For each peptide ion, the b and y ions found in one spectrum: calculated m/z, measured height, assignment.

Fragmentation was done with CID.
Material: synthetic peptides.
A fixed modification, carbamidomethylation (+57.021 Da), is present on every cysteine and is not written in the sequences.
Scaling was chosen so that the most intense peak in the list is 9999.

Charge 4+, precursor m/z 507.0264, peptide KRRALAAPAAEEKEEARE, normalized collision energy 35
- 143.105;1 b2^2
- 148.060;17 y1
- 171.452;1 b4^3
- 209.147;5 b5^3
- 221.156;37 b3^2
- 252.624;8 y4^2
- 254.464;3 y6^3
- 256.505;32 b7^3
- 256.674;32 b4^2
- 285.203;14 b2
- 288.856;43 b8^3
- 304.162;181 y2
- 312.535;40 b9^3
- 313.216;36 b5^2
- 317.146;53 y5^2
- 336.214;29 b10^3
- 340.493;84 y8^3
- 348.735;63 b6^2
- 364.172;64 y9^3
- 375.199;1706 y3
- 379.228;21 b11^3
- 381.193;900 y6^2
- 384.254;281 b7^2
- 387.851;2 y10^3
- 420.202;118 y11^3
- 422.242;35 b12^3
- 432.780;46 b8^2
- 441.304;53 b3
- 445.714;2044 y7^2
- 464.941;72 b13^3
- 467.560;35 y13^3
- 468.299;897 b9^2
- 503.817;6 b10^2
- 504.241;6 y4
- 505.255;4 y14^3
- 510.236;19 y8^2
- 512.342;63 b4
- 545.754;216 y9^2
- 550.969;889 b15^3
- 568.338;5546 b11^2
- 574.648;49 b16^3
- 580.967;132 y16^3
- 581.273;132 y10^2
- 625.426;79 b5
- 626.682;93 b17^3
- 629.799;172 y11^2
- 632.860;9999 b12^2
- 633.001;9999 y17^3
- 633.284;9999 y5
- 665.318;85 y12^2
- 696.907;923 b13^2
- 700.836;55 y13^2
- 757.378;51 y14^2
- 761.379;538 y6
- 761.428;538 b14^2
- 767.500;32 b7
- 792.897;26 y15^2
- 861.468;14 b16^2
- 864.553;2 b8
- 890.421;174 y7
- 935.590;3 b9
- 939.519;2 b17^2
- 1006.627;4 b10
- 1019.464;20 y8
- 1090.501;8 y9
- 1135.669;2 b11
- 1161.538;1 y10
- 1258.591;8 y11
- 1264.712;1 b12
- 1400.665;1 y13

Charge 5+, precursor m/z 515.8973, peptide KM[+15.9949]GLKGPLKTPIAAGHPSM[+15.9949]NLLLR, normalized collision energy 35
- 167.083;67 b3^2
- 175.119;381 y1
- 192.118;15 b5^3
- 201.147;160 y3^2
- 211.125;163 b6^3
- 257.689;110 y4^2
- 276.138;105 b2
- 281.170;45 b8^3
- 287.673;149 b5^2
- 288.203;2108 y2
- 316.183;83 b6^2
- 323.869;137 b9^3
- 333.159;106 b3
- 357.551;211 b10^3
- 364.710;75 b7^2
- 366.203;212 y9^3
- 385.210;205 y10^3
- 388.228;138 y6^2
- 389.902;933 b11^3
- 401.287;8027 y3
- 427.597;3994 b12^3
- 431.744;192 y7^2
- 432.568;955 y12^3
- 446.243;1490 b4
- 451.276;2040 b13^3
- 470.262;152 y13^3
- 474.955;536 b14^3
- 480.271;6196 y8^2
- 485.299;3037 b9^2
- 502.613;1728 y14^3
- 535.823;1233 b10^2
- 536.296;1233 y15^3
- 539.648;4790 b16^3
- 548.800;607 y9^2
- 574.338;1241 b5
- 577.311;1107 y10^2
- 578.994;581 y16^3
- 584.350;419 b11^2
- 612.830;6347 y11^2
- 616.689;1120 y17^3
- 628.414;800 y5
- 631.360;1032 b6
- 648.348;9999 y12^2
- 649.040;2685 y18^3
- 650.022;3103 b19^3
- 668.047;1155 y19^3
- 676.410;482 b13^2
- 704.890;798 y13^2
- 710.745;222 y20^3
- 725.731;1699 b21^3
- 728.412;245 b7
- 740.439;379 b15^2
- 753.417;904 y14^2
- 763.425;157 b22^3
- 767.447;24 y22^3
- 775.449;551 y6
- 801.120;57 b23^3
- 803.940;88 y15^2
- 808.969;271 b16^2
- 841.496;211 b8
- 857.495;60 b17^2
- 862.482;107 y7
- 901.011;48 b18^2
- 924.530;31 y17^2
- 959.534;753 y8
- 969.591;18 b9
- 973.056;3 y18^2
- 974.529;5 b19^2
- 1001.567;10 y19^2
- 1031.550;20 b20^2
- 1065.614;12 y20^2
- 1070.639;19 b10
- 1096.593;11 y9

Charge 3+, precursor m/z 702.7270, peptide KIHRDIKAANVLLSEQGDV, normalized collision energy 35
- 233.113;243 y2
- 242.186;45 b2
- 268.177;30 b4^2
- 290.135;252 y3
- 325.690;357 b5^2
- 379.245;60 b3
- 382.232;136 b6^2
- 418.193;749 y4
- 446.280;213 b7^2
- 481.798;182 b8^2
- 517.317;1218 b9^2
- 535.346;96 b4
- 547.236;294 y5
- 574.338;592 b10^2
- 623.873;1575 b11^2
- 634.268;1554 y6
- 650.373;842 b5
- 680.415;4333 b12^2
- 728.904;1103 y14^2
- 736.957;9999 b13^2
- 747.352;778 y7
- 763.457;418 b6
- 780.473;3266 b14^2
- 786.417;59 y15^2
- 844.994;6152 b15^2
- 860.436;680 y8
- 864.468;179 y16^2
- 891.552;165 b7
- 909.023;7475 b16^2
- 932.997;559 y17^2
- 937.534;3745 b17^2
- 959.504;161 y9
- 962.589;73 b8
- 989.539;1382 y18^2
- 995.047;6176 b18^2
- 1033.626;94 b9
- 1073.547;105 y10
- 1144.584;27 y11
- 1147.669;31 b10
- 1215.622;67 y12
- 1246.738;7 b11
- 1343.717;37 y13
- 1359.822;8 b12
- 1456.801;90 y14
- 1472.906;3 b13
- 1559.938;4 b14

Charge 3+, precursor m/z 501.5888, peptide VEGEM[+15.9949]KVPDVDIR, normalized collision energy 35
- 175.119;95 y1
- 202.119;66 y3^2
- 229.118;1215 b2
- 251.653;9 y4^2
- 286.140;48 b3
- 288.203;2785 y2
- 309.166;16 y5^2
- 345.660;68 b6^2
- 357.693;3444 y6^2
- 395.194;1896 b7^2
- 403.230;189 y3
- 407.227;98 y7^2
- 415.182;156 b4
- 443.721;189 b8^2
- 471.274;163 y8^2
- 502.298;6 y4
- 544.792;607 y9^2
- 550.768;185 b10^2
- 562.218;152 b5
- 608.282;2395 b11^2
- 609.313;532 y10^2
- 617.325;320 y5
- 637.824;9999 y11^2
- 664.824;113 b12^2
- 690.313;494 b6
- 702.345;1385 y12^2
- 714.378;3901 y6
- 789.381;1725 b7
- 813.446;64 y7
- 941.541;4 y8
- 1001.461;17 b9
- 1100.529;4 b10

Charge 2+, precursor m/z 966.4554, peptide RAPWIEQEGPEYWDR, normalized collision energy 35
- 290.146;126 y2
- 325.198;18 b3
- 441.235;36 b7^2
- 476.225;399 y3
- 511.278;688 b4
- 526.228;171 y8^2
- 534.267;52 b9^2
- 590.257;27 y9^2
- 624.362;1116 b5
- 639.289;5893 y4
- 647.315;107 b11^2
- 711.320;41 y11^2
- 728.846;147 b12^2
- 753.404;4931 b6
- 768.331;169 y5
- 804.360;57 y12^2
- 821.886;389 b13^2
- 852.886;335 y13^2
- 865.384;1301 y6
- 879.400;203 b14^2
- 881.463;1557 b7
- 888.405;343 y14^2
- 922.405;9999 y7
- 1010.505;7685 b8
- 1051.448;1102 y8
- 1067.527;1827 b9
- 1164.580;575 b10
- 1179.506;2956 y9
- 1293.622;5952 b11
- 1308.549;1114 y10
- 1421.633;760 y11
- 1456.686;1449 b12
- 1607.713;215 y12
- 1642.765;410 b13
- 1704.765;2199 y13
- 1757.792;6098 b14
- 1775.802;1305 y14

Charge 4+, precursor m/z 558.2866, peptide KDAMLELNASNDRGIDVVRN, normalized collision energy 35
- 194.619;107 y3^2
- 244.129;425 b2
- 244.153;425 y4^2
- 280.149;51 b5^2
- 289.162;251 y2
- 301.666;414 y5^2
- 315.166;169 b3
- 344.670;483 b6^2
- 348.525;79 y9^3
- 358.208;191 y6^2
- 386.539;439 y10^3
- 386.719;439 y7^2
- 388.230;1975 y3
- 401.212;1459 b7^2
- 415.550;526 y11^3
- 439.229;825 y12^3
- 446.207;1166 b4
- 458.234;1826 b8^2
- 464.770;936 y8^2
- 477.243;3247 y13^3
- 487.299;1355 y4
- 493.752;4812 b9^2
- 505.912;202 b14^3
- 514.938;5776 y14^3
- 522.283;1778 y9^2
- 537.268;1849 b10^2
- 543.607;3032 b15^3
- 559.291;53 b5
- 579.305;5468 y10^2
- 581.949;594 b16^3
- 594.290;152 b11^2
- 602.326;2925 y5
- 614.972;1027 b17^3
- 622.821;9999 y11^2
- 639.327;334 y17^3
- 658.339;7880 y12^2
- 663.006;1750 y18^3
- 688.333;5224 b6
- 701.348;1704 y19^3
- 715.361;9970 y13^2
- 715.410;9970 y6
- 729.854;243 b13^2
- 758.365;1976 b14^2
- 771.903;1526 y14^2
- 772.431;1526 y7
- 801.417;1914 b7
- 814.907;1147 b15^2
- 836.424;119 y15^2
- 872.420;1161 b16^2
- 892.966;23 y16^2
- 915.460;590 b8
- 921.954;46 b17^2
- 928.532;54 y8
- 958.486;18 y17^2
- 971.489;28 b18^2
- 986.498;272 b9
- 994.005;248 y18^2
- 1073.530;40 b10
- 1315.671;10 y12

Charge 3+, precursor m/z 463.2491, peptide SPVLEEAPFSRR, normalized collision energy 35
- 175.119;149 y1
- 185.092;862 b2
- 283.164;54 y4^2
- 284.160;927 b3
- 331.690;301 y5^2
- 367.209;2285 y6^2
- 397.245;648 b4
- 418.252;127 y3
- 431.730;1258 y7^2
- 496.251;5424 y8^2
- 526.287;225 b5
- 552.793;5473 y9^2
- 565.320;480 y4
- 602.328;9999 y10^2
- 607.314;242 b11^2
- 650.854;275 y11^2
- 655.330;424 b6
- 662.373;22 y5
- 726.367;134 b7
- 733.410;20 y6
- 823.420;5 b8

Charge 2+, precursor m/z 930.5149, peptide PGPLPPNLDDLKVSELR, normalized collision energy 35
- 288.203;297 y2
- 365.218;846 b4
- 417.246;49 y3
- 462.271;438 b5
- 480.280;59 y8^2
- 504.278;319 y4
- 559.324;36 b6
- 594.335;40 y10^2
- 603.346;298 y5
- 629.346;154 b12^2
- 651.357;181 y11^2
- 673.367;134 b7
- 699.883;249 y12^2
- 722.396;87 b14^2
- 731.441;304 y6
- 748.409;9999 y13^2
- 786.451;358 b8
- 844.525;1957 y7
- 853.478;1341 y15^2
- 881.989;739 y16^2
- 901.478;964 b9
- 959.552;1221 y8
- 1016.505;1142 b10
- 1074.579;563 y9
- 1129.589;88 b11
- 1187.663;349 y10
- 1257.684;204 b12
- 1301.706;237 y11
- 1356.752;175 b13
- 1398.759;1179 y12
- 1443.784;68 b14
- 1495.812;6049 y13
- 1572.827;471 b15
- 1608.896;53 y14
- 1685.911;144 b16
- 1705.948;16 y15
- 1762.970;30 y16

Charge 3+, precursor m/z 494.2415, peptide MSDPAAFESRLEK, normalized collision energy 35
- 147.113;37 y1
- 195.123;7 y3^2
- 219.080;521 b2
- 273.174;2 y4^2
- 276.155;39 y2
- 316.690;186 y5^2
- 334.107;325 b3
- 381.211;78 y6^2
- 389.239;46 y3
- 431.159;20 b4
- 454.745;79 y7^2
- 502.197;32 b5
- 525.783;97 y9^2
- 545.341;34 y4
- 546.743;40 b10^2
- 573.234;74 b6
- 574.309;2959 y10^2
- 603.285;47 b11^2
- 631.822;3615 y11^2
- 632.373;4138 y5
- 667.806;140 b12^2
- 675.338;9999 y12^2
- 720.302;19 b7
- 761.415;131 y6
- 849.345;32 b8
- 908.484;41 y7
- 936.377;2 b9
- 979.521;14 y8
- 1050.558;2 y9
- 1092.478;1 b10
- 1147.611;2 y10
- 1205.562;6 b11